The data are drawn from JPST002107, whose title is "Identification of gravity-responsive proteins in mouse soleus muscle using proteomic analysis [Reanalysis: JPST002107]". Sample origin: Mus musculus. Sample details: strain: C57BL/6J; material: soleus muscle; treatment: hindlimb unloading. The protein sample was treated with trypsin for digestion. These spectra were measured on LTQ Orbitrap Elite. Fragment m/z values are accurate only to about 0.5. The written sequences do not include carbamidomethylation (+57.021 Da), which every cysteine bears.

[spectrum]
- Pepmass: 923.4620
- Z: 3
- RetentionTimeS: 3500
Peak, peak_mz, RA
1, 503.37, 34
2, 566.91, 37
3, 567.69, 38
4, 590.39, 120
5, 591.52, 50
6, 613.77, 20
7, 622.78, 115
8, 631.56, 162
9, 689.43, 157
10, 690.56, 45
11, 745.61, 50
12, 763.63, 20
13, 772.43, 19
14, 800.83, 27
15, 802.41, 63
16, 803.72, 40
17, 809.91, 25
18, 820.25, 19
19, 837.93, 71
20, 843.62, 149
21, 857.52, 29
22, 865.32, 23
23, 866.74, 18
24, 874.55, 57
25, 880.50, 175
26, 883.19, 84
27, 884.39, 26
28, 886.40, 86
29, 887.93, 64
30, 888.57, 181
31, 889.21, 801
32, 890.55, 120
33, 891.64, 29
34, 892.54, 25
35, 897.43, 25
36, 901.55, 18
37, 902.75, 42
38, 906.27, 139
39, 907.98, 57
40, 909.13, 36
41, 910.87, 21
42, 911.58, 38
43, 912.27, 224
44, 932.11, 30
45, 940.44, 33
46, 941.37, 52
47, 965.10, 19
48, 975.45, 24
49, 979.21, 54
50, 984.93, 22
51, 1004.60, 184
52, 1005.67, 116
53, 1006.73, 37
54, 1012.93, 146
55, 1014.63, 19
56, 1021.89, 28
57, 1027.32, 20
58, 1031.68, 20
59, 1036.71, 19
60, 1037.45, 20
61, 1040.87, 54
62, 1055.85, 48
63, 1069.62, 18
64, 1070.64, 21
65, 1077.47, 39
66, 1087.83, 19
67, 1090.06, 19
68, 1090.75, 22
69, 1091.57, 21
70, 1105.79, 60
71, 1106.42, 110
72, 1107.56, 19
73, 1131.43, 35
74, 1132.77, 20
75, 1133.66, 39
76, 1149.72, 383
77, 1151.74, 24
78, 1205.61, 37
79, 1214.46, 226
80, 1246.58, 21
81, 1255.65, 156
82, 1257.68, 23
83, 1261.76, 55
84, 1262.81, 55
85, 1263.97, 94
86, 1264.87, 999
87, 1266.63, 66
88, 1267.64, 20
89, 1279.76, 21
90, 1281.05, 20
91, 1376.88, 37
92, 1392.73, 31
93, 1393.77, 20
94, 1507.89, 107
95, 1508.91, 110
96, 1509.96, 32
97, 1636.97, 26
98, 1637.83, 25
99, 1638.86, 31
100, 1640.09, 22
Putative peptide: LQTESGEYSRQLDEKDSLVSQLSR
Match probability: 99%
Mods: none; Elemental formula: C115H190N34O45; Monoisotopic mass: 2767.3624 Da; Explained intensity: 25%; Bond coverage: 11 of 23; From protein: Myosin-1 (Myh1, Q5SX40); Protein's organism: Mus musculus; Observed mass: 2767.364 Da; Order not shown by the fragments: L1-Q2, T3-S5, G6-E7, Y8-Q11, D16-L18, Q21-R24
Fragment assignments: 503.37 (y4) | 590.39 (y5) | 689.43 (y6) | 1004.60 (y9) | 1132.77 (y10) | 566.91 (y10^2+) | 1261.76 (y11) | 1376.88 (y12) | 1012.93 (y17^2+) | 1105.79 (y19^2+) | 1263.97 (y22^2+) | 1279.76 (b11) | 1392.73 (b12) | 1507.89 (b13) | 883.19 (b15^2+) | 880.50 (a8) | 631.56 (y11^2+ or b11-H2O^2+) | 591.52 (y5 iso1) | 690.56 (y6 iso1) | 1005.67 (y9 iso1) | 1262.81 (y11 iso1) | 1393.77 (b12 iso1) | 1508.91 (b13 iso1)